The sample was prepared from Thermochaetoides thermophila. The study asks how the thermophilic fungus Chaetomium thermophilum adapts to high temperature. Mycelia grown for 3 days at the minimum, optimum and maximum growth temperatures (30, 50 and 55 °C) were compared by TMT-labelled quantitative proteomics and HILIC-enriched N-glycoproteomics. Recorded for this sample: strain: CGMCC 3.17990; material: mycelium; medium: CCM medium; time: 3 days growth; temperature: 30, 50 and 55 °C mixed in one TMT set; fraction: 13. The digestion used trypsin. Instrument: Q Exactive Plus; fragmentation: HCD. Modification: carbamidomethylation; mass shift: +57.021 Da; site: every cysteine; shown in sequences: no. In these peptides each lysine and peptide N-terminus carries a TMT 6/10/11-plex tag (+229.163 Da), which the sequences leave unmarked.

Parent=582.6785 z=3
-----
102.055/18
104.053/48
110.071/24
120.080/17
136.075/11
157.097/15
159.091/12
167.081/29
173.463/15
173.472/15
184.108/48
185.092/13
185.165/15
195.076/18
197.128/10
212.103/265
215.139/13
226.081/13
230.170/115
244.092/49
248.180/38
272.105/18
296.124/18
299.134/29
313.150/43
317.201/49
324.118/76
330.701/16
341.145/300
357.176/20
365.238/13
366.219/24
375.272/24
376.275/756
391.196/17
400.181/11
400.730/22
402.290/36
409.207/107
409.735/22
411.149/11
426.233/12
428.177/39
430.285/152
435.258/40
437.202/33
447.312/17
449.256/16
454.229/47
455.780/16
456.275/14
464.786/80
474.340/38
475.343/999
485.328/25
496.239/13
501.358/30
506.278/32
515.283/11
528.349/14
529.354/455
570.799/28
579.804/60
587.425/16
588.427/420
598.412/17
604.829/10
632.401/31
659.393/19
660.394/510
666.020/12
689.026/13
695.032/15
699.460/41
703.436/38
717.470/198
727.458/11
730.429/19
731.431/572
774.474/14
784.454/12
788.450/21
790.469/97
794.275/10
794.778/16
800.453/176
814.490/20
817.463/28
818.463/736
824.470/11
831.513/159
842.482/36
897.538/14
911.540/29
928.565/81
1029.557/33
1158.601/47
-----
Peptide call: SIVMASPNELVK
Est. probability: 0.99
Formula: C72[13C]8H138N16[15N]2O22S
Precursor mass error: -1.5 ppm
Intensity explained: 85%
Bonds covered: 11 of 11
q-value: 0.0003
Protein match: 4-hydroxyphenylpyruvate dioxygenase (CTHT_0002700, G0RZE7)
Taxon: Chaetomium thermophilum
Neutral mass: 1745.014 Da
Order taken from the database: none
Peak labels: 102.06: Imm-E, 104.05: Imm-M, 157.10: internal SP-CO, 167.08: internal SP-H2O, 184.11: internal PN-CO, 185.09: internal SP, 212.10: internal PN, 226.08: internal NE-H2O, 230.17: intact tag, 244.09: internal NE, 299.13: internal SPN, 317.20: b1, 341.15: internal PNE, 357.18: internal NEL, 376.28: y1, 402.29: a2, 428.18: internal SPNE, 430.29: b2, 454.23: internal PNEL, 455.78: y6-H2O++, 456.28: y6-NH3++, 464.79: y6++, 475.34: y2, 501.36: a3, 529.35: b3, 588.43: y3, 632.40: a4, 660.39: b4, 699.46: y4-H2O, 703.44: a5, 717.47: y4, 731.43: b5, 790.47: a6, 800.45: b6-H2O, 814.49: y5-NH3, 818.46: b6, 831.51: y5, 911.54: y6-NH3, 928.57: y6, 1029.56: b8, 1158.60: b9